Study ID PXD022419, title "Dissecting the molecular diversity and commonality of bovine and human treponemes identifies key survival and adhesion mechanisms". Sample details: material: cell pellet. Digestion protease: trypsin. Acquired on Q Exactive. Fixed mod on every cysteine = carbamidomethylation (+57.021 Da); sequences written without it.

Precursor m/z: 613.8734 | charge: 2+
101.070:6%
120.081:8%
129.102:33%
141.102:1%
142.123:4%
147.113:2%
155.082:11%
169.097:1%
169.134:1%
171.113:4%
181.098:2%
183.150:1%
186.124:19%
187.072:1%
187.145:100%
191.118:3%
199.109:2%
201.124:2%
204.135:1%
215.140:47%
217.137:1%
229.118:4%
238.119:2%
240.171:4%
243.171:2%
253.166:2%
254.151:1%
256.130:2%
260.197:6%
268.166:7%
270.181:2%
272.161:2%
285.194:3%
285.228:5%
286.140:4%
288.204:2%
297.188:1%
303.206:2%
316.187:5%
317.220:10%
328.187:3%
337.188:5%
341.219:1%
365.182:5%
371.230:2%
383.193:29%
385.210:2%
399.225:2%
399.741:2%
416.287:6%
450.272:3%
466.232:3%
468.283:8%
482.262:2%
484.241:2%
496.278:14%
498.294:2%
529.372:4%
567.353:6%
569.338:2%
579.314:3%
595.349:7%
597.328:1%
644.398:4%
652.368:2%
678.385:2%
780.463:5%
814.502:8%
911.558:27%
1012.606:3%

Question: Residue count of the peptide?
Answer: It has 12 residues.

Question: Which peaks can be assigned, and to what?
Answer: y2 260.197, y3 317.220, y4 416.287, y5 529.372, y6 644.398, y8 814.502, y9 911.558, y10 1012.606, b2 215.140, b3 316.187, y2-17 243.171, y10-17^2 498.294, a2 187.145, int. PG 155.082, int. GI 171.113, int. TP-18 181.098, int. GK 186.124, int. TP 199.109, int. ID-28 201.124, int. ID 229.118, int. TPG-18 238.119, int. TPG 256.130, int. PGI 268.166, int. LVG 270.181, int. VGK 285.194, int. GID 286.140, int. DLV 328.187, int. PGID 383.193, int. DLVG 385.210, int. GIDL 399.225, int. PGIDL 496.278, int. PGIDLV 595.349

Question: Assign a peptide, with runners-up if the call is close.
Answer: TLTPGIDLVGKL
Certainty: near certain, 99%

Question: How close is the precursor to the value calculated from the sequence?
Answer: The calculated m/z is 613.8714, so the error is +3.3 ppm.

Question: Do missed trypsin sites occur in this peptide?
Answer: No cut occurred after K11, so the count is 1.

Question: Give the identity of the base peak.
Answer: m/z 187.145, ion a2, the first 2 residues (TL), charge 1+, minus CO.